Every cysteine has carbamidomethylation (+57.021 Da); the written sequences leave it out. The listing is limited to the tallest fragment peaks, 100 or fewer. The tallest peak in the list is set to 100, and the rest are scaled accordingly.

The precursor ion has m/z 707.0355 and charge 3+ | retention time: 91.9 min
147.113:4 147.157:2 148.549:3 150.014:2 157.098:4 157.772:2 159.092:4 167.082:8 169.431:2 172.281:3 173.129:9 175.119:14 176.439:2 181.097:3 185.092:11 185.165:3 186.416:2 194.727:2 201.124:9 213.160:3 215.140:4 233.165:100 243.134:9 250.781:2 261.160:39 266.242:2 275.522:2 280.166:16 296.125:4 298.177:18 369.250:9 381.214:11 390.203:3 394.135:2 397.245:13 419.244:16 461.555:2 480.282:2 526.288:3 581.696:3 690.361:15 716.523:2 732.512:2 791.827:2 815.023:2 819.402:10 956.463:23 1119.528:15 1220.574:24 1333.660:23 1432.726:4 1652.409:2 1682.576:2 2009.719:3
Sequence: FLEPSLVLTYHEGVDMLR
P(correct): 0.99
PTMs: none
Formula: C97H151N23O28S
Theoretical neutral mass: 2118.0820 Da
Mass error: +1.3 ppm
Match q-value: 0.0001
Measured neutral mass: 2118.085 Da
Residues whose order the peaks leave open: F1-L2, P4-L6, G13-D15, M16-L17
What each peak is:
a2: 233.165
b2: 261.160
y10: 1220.574
y11: 1333.660
y8: 956.463
int(PSL): 298.177
int(PSL-H2O): 280.166
y3: 419.244
y9: 1119.528
y6: 690.361
y1: 175.119
int(PSLV): 397.245
int(PS): 185.092
y7: 819.402
int(SL): 201.124
int(SL-CO): 173.129
int(LE): 243.134
int(PS-H2O): 167.082
y12: 1432.726
int(LT): 215.140
int(GV): 157.098
int(LV-CO): 185.165
b3: 390.203
int(LV): 213.160

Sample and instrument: Digest: trypsin. Data were collected on Q Exactive.